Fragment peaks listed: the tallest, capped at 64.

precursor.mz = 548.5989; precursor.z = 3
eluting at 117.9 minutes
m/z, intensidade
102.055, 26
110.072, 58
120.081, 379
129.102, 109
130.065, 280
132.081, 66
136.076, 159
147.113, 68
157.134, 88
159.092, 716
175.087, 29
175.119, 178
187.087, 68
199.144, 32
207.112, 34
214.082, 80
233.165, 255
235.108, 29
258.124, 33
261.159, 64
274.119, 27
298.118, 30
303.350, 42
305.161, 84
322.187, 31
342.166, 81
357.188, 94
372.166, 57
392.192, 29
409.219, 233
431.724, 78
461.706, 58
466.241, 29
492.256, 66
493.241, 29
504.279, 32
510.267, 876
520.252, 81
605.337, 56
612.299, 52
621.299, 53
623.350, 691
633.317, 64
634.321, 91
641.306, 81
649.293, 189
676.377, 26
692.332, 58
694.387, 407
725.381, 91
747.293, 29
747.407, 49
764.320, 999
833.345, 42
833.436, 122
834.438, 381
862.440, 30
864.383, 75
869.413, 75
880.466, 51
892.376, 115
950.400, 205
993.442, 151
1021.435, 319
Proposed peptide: RAEYEDWAITSFR (secure, 99%)
Precursor error: +0.5 ppm | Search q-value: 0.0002
Annotation:
* 102.055 = imm E
* 120.081 = imm F
* 136.076 = imm Y
* 159.092 = imm W
* 175.119 = y1+
* 207.112 = int. SF-CO
* 235.108 = int. SF
* 258.124 = int. WA
* 305.161 = y2-NH3+
* 322.187 = y2+
* 357.188 = b3+
* 392.192 = y3-NH3+
* 409.219 = y3+
* 492.256 = y4-H2O+
* 493.241 = y4-NH3+
* 510.267 = y4+
* 520.252 = b4+
* 605.337 = y5-H2O+
* 621.299 = a5+
* 623.350 = y5+
* 649.293 = b5+
* 676.377 = y6-H2O+
* 694.387 = y6+
* 747.293 = b6-NH3+
* 764.320 = b6+
* 880.466 = y7+
* 950.400 = b7+
* 993.442 = a8+
* 1021.435 = b8+

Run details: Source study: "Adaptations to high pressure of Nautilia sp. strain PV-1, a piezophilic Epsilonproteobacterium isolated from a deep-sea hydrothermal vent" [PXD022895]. The material is from Nautilia sp. PV-1. Sample details: strain: PV-1; material: cells; genome: NZ_CP026530. The protease used was trypsin. Instrument | Q Exactive HF.